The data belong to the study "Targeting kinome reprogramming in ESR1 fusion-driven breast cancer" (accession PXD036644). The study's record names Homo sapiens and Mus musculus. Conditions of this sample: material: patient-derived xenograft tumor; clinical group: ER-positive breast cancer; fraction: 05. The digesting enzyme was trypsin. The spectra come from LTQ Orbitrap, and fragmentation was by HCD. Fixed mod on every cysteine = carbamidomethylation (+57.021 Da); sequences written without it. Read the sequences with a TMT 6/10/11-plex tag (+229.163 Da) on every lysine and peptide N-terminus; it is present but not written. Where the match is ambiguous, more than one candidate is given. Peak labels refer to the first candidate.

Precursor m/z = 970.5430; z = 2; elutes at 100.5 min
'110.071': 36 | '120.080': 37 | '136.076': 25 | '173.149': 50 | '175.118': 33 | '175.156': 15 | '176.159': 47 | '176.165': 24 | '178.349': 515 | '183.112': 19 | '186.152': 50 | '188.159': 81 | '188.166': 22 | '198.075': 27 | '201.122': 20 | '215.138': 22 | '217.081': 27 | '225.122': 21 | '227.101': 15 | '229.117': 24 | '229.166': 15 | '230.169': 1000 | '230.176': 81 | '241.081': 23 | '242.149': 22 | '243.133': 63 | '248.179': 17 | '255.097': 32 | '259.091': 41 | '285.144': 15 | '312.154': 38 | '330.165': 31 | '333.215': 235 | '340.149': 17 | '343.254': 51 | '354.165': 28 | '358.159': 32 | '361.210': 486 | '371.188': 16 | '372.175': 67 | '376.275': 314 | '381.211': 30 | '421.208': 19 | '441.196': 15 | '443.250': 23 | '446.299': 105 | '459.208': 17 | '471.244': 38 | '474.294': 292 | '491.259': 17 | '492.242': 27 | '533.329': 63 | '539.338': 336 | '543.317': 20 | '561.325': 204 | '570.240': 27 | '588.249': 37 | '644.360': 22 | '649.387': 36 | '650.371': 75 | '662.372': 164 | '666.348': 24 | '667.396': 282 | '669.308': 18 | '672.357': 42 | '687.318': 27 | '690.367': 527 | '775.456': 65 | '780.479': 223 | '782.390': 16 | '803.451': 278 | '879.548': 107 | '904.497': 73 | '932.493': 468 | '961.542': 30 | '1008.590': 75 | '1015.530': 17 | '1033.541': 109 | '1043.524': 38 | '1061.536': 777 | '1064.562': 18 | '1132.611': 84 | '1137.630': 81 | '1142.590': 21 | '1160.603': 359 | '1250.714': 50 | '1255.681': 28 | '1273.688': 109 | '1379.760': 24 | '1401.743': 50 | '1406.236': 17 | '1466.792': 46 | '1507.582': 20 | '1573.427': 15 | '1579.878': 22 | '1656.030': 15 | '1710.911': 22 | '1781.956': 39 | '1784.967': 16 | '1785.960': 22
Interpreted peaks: 376.275 (y1), 539.338 (y2), 667.396 (y3), 780.479 (y4), 879.548 (y5), 1008.590 (y6), 1137.630 (y7), 1250.714 (y8), 1379.760 (y9), 1466.792 (y10), 1579.878 (y11), 361.210 (b1), 474.294 (b2), 561.325 (b3), 690.367 (b4), 803.451 (b5), 932.493 (b6), 1061.536 (b7), 1160.603 (b8), 1273.688 (b9), 1401.743 (b10), 649.387 (y3-H2O), 650.371 (y3-NH3), 543.317 (b3-H2O), 672.357 (b4-H2O), 1043.524 (b7-H2O), 1142.590 (b8-H2O), 1255.681 (b9-H2O), 333.215 (a1), 446.299 (a2), 533.329 (a3), 662.372 (a4), 775.456 (a5), 904.497 (a6), 1033.541 (a7), 1132.611 (a8), 961.542 (precursor-H2O++), 183.112 (int(LS-H2O)), 201.122 (int(LS)), 215.138 (int(EL-CO)), 217.081 (int(SE)), 225.122 (int(EL-H2O)), 229.117 (int(EV)), 241.081 (int(EE-H2O)), 242.149 (int(IQ)), 243.133 (int(EL)), 259.091 (int(EE)), 312.154 (int(LSE-H2O)), 330.165 (int(LSE)), 340.149 (int(EEV-H2O)), 354.165 (int(ELE-H2O)), 358.159 (int(EEV)), 372.175 (int(ELE)), 443.250 (int(LSEL)), 459.208 (int(SELE)), 471.244 (int(LEEV)), 136.076 (imm(Y)), 230.169 (cleaved tag)
Putative peptide: MLSELEEVIQYK
Estimated confidence: 99%
Modifications: only the fixed ones; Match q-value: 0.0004; Peptide ends: one end was not made by the enzyme; Order taken from the database: none